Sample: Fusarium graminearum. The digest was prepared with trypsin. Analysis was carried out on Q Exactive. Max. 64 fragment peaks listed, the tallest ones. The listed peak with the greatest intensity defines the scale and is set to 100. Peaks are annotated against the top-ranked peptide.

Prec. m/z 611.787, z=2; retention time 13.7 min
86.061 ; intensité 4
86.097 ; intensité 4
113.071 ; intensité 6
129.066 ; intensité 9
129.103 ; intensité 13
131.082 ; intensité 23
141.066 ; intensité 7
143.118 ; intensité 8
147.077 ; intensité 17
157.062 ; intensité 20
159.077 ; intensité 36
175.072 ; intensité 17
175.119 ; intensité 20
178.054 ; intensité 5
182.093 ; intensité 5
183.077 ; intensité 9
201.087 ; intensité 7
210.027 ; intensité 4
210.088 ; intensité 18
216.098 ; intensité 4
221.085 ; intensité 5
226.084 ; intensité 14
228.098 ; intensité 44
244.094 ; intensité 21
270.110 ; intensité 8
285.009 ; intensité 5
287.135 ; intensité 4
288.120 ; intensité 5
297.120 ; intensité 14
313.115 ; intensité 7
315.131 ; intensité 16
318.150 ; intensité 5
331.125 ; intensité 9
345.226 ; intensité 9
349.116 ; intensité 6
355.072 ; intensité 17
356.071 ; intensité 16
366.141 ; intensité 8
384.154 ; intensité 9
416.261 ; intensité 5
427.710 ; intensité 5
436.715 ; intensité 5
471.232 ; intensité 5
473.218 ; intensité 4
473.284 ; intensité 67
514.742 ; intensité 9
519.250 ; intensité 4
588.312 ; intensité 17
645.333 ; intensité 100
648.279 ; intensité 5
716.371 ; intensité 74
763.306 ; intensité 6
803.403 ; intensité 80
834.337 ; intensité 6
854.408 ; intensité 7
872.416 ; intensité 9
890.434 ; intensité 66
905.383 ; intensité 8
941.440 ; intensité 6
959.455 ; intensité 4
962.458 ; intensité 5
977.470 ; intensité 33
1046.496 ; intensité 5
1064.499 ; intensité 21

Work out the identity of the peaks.
175.119 is y1 | 345.226 is y3 | 416.261 is y4 | 473.284 is y5 | 588.312 is y6 | 645.333 is y7 | 716.371 is y8 | 803.403 is y9 | 890.434 is y10 | 977.470 is y11 | 1064.499 is y12 | 159.077 is b2 | 872.416 is y10-H2O | 436.715 is y10-H2O 2+ | 959.455 is y11-H2O | 1046.496 is y12-H2O | 141.066 is b2-H2O | 228.098 is b3-H2O | 315.131 is b4-H2O | 131.082 is a2 | 129.066 is int. AG | 147.077 is int. SS-CO | 157.062 is int. SS-H2O | 175.072 is int. SS | 216.098 is int. SAG | 244.094 is int. AGD | 331.125 is int. SAGD | 86.097 is Imm-L/I

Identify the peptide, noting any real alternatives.
ASSSSSAGDGAGLR (99%)

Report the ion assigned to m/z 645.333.
The ion observed at m/z 645.333 is y7. It represents the last 7 residues (GDGAGLR), charge 1+.

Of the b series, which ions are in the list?
b2.

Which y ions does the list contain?
y1, y3, y4, y5, y6, y7, y8, y9, y10, y11 and y12.

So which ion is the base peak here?
The ion at m/z 645.333 is y7, corresponding to the last 7 residues (GDGAGLR), charge 1+.